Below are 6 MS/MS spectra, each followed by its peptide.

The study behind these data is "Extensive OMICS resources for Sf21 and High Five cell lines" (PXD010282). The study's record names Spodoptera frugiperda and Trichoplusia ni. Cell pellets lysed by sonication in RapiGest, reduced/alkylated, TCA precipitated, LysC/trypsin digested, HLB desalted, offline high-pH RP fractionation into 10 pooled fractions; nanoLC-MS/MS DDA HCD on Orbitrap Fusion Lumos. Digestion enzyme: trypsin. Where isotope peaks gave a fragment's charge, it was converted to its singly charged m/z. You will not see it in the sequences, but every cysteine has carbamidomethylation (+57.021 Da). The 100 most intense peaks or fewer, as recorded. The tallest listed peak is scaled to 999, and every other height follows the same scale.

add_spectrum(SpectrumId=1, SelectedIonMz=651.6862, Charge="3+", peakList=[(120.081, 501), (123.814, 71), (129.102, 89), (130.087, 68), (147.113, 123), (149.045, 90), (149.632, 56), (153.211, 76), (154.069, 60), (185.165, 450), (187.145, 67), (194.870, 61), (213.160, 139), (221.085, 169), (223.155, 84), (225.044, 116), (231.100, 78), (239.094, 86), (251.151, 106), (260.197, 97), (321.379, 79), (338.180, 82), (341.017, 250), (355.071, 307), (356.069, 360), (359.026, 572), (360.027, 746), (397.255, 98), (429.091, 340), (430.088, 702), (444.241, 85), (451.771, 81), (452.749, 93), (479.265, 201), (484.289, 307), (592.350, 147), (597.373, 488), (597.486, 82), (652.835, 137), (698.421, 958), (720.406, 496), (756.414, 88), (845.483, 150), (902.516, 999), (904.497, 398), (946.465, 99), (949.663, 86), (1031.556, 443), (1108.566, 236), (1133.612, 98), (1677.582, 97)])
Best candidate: LVEHLQTTEGFTLSHLK
Assignment confidence: 0.99
Modifications: none
Bond coverage: 13 of 16
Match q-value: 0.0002
Protein: ATP-dependent RNA helicase (LOC113496661, A0A7E5VTV9)
Residues: 287-303
Organism: Trichoplusia ni
Precursor neutral mass: 1952.037 Da
Matched peaks: 120.081 Imm-F; 129.102 y1-H2O; 130.087 y1-NH3; 147.113 y1; 185.165 a2; 213.160 b2; 223.155 internal HL-CO; 231.100 internal TE; 251.151 internal HL; 260.197 y2; 338.180 internal LSH; 397.255 y3; 452.749 b8-H2O^2; 479.265 b4; 484.289 y4; 592.350 b5; 597.373 y5; 698.421 y6; 720.406 b6; 845.483 y7; 902.516 y8; 904.497 b8-H2O; 1031.556 y9; 1108.566 b10

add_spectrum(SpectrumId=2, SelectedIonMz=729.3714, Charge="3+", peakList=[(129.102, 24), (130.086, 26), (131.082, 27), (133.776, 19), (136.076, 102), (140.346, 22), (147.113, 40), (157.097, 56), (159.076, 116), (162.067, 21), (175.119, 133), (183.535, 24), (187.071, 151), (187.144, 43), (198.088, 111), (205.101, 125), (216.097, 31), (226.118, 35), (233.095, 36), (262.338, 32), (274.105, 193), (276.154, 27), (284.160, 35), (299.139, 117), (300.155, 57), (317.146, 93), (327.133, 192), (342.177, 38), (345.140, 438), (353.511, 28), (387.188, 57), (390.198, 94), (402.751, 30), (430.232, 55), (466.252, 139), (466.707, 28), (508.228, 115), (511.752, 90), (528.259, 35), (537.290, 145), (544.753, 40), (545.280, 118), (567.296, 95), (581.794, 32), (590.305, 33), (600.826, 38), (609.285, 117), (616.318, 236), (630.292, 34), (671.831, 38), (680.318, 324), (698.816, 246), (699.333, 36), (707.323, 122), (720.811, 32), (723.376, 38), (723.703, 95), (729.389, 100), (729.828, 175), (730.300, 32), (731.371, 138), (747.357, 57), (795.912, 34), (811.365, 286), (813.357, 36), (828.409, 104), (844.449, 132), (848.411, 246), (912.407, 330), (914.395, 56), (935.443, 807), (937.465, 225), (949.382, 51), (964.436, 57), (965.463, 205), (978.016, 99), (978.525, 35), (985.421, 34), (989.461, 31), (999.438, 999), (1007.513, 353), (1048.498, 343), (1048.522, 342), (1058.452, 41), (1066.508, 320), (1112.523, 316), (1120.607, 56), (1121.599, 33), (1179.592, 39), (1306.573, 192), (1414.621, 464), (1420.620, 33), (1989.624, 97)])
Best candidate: TMDIRPNHTIYINNLNEK
Assignment confidence: 0.99
Modifications: none
Bond coverage: 10 of 17
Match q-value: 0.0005
Precursor neutral mass: 2185.092 Da
Matched peaks: 129.102 y1-H2O; 130.086 y1-NH3; 136.076 Imm-Y; 147.113 y1; 205.101 a2; 233.095 b2; 276.154 y2; 300.155 b5-H2O^2; 342.177 internal INN; 390.198 y3; 581.794 b10-NH3^2; 590.305 b10^2; 671.831 b11^2; 723.376 prec-H2O^3; 723.703 prec-NH3^3; 731.371 y6; 828.409 b7; 844.449 y7; 937.465 a8; 965.463 b8; 1007.513 y8; 1048.498 b9-H2O; 1066.508 b9; 1120.607 y9; 1179.592 b10

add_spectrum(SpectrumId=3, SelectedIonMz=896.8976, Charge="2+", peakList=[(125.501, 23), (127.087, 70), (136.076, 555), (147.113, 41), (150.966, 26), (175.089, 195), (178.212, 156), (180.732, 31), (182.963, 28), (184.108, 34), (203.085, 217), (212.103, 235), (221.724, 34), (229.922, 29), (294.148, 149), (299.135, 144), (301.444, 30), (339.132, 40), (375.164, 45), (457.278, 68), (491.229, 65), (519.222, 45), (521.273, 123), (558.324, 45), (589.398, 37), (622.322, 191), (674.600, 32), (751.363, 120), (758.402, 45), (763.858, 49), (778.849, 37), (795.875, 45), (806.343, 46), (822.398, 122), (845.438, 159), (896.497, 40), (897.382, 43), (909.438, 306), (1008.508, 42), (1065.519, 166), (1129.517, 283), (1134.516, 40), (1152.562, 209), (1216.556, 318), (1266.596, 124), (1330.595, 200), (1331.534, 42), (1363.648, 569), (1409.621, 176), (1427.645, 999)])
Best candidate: AMYPNSGYSAETGGIM(ox)K
Assignment confidence: 0.99
Modifications: oxidation on M16
Bond coverage: 12 of 16
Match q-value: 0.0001
Protein: Uncharacterized protein C05D11.1-like (LOC113501061, A0A7E5WAX2)
Residues: 170-186
Organism: Trichoplusia ni
Precursor neutral mass: 1791.781 Da
Matched peaks: 136.076 Imm-Y; 147.113 y1; 175.089 a2; 184.108 internal PN-CO; 203.085 b2; 212.103 internal PN; 294.148 y2; 299.135 internal PNS; 375.164 internal YPN; 457.278 y5-CH4SO; 519.222 internal PNSGY; 521.273 y5; 558.324 y6-CH4SO; 622.322 y6; 751.363 y7; 758.402 y8-CH4SO; 822.398 y8; 845.438 y9-CH4SO; 909.438 y9; 1065.519 y11-CH4SO; 1129.517 y11; 1216.556 y12; 1266.596 y13-CH4SO; 1330.595 y13; 1363.648 y14-CH4SO; 1409.621 y14-H2O; 1427.645 y14

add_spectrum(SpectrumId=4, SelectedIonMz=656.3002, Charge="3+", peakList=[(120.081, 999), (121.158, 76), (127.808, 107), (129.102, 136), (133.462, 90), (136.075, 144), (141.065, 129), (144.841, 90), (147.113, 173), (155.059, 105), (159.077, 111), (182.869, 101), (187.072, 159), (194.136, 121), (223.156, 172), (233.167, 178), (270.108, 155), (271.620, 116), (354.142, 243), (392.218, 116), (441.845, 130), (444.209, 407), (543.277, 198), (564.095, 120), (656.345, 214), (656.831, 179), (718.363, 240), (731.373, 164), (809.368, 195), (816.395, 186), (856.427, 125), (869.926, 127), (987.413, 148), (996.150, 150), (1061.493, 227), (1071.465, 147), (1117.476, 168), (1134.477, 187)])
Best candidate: GEFIESAVFNGNM(ox)YGTSK
Assignment confidence: 0.90
Modifications: oxidation on M13
Bond coverage: 5 of 17
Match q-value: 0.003
Protein: guanylate kinase (LOC113496570, A0A7E5VTJ5)
Residues: 70-87
Organism: Trichoplusia ni
Precursor neutral mass: 1965.879 Da
Matched peaks: 120.081 Imm-F; 129.102 y1-H2O; 136.075 Imm-Y; 147.113 y1; 159.077 a2; 187.072 b2; 392.218 y4; 987.413 y9; 1117.476 y10-NH3; 1134.477 y10

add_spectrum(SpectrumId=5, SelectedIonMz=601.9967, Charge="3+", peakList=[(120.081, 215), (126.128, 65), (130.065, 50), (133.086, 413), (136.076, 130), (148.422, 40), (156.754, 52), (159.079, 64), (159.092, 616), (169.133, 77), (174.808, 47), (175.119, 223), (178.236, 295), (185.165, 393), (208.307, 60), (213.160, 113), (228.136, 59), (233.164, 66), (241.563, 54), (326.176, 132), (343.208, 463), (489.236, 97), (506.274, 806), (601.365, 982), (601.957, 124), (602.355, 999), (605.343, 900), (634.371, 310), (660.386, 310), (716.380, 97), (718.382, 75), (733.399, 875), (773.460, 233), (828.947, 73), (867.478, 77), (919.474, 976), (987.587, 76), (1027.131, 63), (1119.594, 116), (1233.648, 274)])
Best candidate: VLSSALNSLWQVYPAR
Assignment confidence: 0.99
Modifications: none
Bond coverage: 9 of 15
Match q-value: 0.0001
Precursor neutral mass: 1802.968 Da
Matched peaks: 136.076 Imm-Y; 159.092 Imm-W; 175.119 y1; 185.165 a2; 213.160 b2; 228.136 internal LN; 343.208 y3; 506.274 y4; 605.343 y5; 716.380 y6-NH3; 733.399 y6; 919.474 y7; 1119.594 y9; 1233.648 y10

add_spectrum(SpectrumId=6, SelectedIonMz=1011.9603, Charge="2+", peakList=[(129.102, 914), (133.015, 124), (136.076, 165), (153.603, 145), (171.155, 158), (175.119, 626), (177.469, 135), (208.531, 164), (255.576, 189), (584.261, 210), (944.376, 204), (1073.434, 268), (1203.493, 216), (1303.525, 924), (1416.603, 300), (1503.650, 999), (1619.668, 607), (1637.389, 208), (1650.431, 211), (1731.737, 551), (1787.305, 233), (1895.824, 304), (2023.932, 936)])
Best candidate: KYLDSLTEEQTMMYDR
Assignment confidence: 0.90
Modifications: none
Bond coverage: 7 of 15
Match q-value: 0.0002
Protein: Succinate dehydrogenase assembly factor 2, mitochondrial (LOC113508291, A0A7E5X3N2)
Residues: 80-95
Organism: Trichoplusia ni
Precursor neutral mass: 2021.906 Da
Matched peaks: 136.076 Imm-Y; 175.119 y1; 944.376 y7; 1073.434 y8; 1303.525 y10; 1416.603 y11; 1503.650 y12; 1731.737 y14